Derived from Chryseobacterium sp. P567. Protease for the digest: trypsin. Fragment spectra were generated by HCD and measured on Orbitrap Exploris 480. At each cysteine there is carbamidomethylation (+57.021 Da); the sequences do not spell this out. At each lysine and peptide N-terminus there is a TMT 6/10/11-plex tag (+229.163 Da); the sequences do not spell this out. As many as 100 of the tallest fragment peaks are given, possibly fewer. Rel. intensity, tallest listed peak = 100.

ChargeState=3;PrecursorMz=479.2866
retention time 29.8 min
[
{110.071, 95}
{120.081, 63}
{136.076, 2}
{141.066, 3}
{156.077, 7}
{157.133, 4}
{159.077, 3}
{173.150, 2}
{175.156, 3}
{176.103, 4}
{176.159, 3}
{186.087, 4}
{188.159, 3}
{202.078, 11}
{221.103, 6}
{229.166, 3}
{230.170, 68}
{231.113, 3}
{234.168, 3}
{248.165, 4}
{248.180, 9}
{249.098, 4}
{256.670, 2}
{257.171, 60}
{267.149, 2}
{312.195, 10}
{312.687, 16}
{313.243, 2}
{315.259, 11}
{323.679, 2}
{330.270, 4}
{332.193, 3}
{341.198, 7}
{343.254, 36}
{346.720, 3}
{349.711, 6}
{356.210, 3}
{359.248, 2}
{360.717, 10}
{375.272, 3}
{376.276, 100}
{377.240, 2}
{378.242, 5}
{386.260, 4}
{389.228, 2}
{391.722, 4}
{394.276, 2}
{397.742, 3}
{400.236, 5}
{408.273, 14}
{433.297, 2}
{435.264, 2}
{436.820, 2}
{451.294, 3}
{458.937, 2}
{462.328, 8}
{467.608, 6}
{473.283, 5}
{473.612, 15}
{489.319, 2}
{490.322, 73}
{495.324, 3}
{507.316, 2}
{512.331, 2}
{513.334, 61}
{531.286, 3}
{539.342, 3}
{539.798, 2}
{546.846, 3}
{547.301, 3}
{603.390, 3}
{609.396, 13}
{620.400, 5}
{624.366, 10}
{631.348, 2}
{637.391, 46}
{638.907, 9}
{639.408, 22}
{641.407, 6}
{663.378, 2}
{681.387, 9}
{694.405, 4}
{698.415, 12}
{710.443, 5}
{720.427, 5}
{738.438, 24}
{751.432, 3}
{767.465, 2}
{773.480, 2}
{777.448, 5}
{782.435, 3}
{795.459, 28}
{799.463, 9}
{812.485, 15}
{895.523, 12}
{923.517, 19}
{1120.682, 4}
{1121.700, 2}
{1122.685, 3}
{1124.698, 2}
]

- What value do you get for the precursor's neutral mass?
  From (m/z − 1.00728) × 3 we get 1434.838 Da.

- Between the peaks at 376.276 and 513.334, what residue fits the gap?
  Difference 137.058, in line with histidine (H) (residue mass 137.059).

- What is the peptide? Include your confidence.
  #1 LFFTGQHK [99%]

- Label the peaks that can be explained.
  {"376.276": "y1", "110.071": "H immonium", "490.322": "b2", "230.170": "tag ion", "120.081": "F immonium", "513.334": "y2", "257.171": "y2^2", "637.391": "b3", "343.254": "b1", "795.459": "b5", "738.438": "b4", "923.517": "b6", "312.687": "y3-17^2", "473.612": "p-17^3", "609.396": "a3", "698.415": "y4", "895.523": "a6", "315.259": "a1", "624.366": "y3-17", "799.463": "y5", "681.387": "y4-17", "462.328": "a2", "341.198": "y4-17^2", "349.711": "y4^2", "720.427": "b4-18", "710.443": "a4", "473.283": "p-18^3", "400.236": "y5^2", "777.448": "b5-18", "391.722": "y5-17^2", "186.087": "int. GQ", "547.301": "y7^2", "159.077": "int. TG", "495.324": "y2-18", "782.435": "y5-17", "141.066": "int. TG-18", "359.248": "y1-17", "767.465": "a5"}

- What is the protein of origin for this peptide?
  Transcription antitermination protein NusB (EU348_01975, A0A411DHY2, Chryseobacterium indologenes), residues 97 to 104 (shared; other genes: 4).

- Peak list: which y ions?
  y1, y2, y4, y5 and y7.

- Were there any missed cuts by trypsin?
  None.